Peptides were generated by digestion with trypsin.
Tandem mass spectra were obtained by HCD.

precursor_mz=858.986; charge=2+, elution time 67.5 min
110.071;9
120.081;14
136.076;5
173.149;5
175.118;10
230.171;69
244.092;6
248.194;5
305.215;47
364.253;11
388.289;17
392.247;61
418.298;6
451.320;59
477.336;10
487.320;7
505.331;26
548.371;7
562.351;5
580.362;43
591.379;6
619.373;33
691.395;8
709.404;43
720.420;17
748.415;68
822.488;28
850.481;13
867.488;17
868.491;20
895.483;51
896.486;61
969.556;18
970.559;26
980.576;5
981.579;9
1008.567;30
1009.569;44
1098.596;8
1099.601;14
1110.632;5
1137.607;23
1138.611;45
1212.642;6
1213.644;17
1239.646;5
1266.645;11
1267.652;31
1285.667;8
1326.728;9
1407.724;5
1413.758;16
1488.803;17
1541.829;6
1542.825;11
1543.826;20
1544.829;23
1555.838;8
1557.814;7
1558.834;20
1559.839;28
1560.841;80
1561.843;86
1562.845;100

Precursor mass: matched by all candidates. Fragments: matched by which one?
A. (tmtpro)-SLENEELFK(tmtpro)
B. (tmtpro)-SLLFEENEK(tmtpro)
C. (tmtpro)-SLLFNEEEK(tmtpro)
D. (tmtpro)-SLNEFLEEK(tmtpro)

Answer: D, (tmtpro)-SLNEFLEEK(tmtpro).

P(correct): 99%
Fragment ions:
- imm F, 120.081
- intact tag, 305.215
- a1, 364.253
- b1, 392.247
- y1, 451.320
- a2, 477.336
- b2-H2O, 487.320
- b2, 505.331
- y2-H2O, 562.351
- y2, 580.362
- a3, 591.379
- b3, 619.373
- y3-H2O, 691.395
- y3, 709.404
- a4, 720.420
- b4, 748.415
- y4, 822.488
- a5, 867.488
- b5, 895.483
- y5, 969.556
- a6, 980.576
- b6, 1008.567
- y6, 1098.596
- b7, 1137.607
- y7, 1212.642
- b8, 1266.645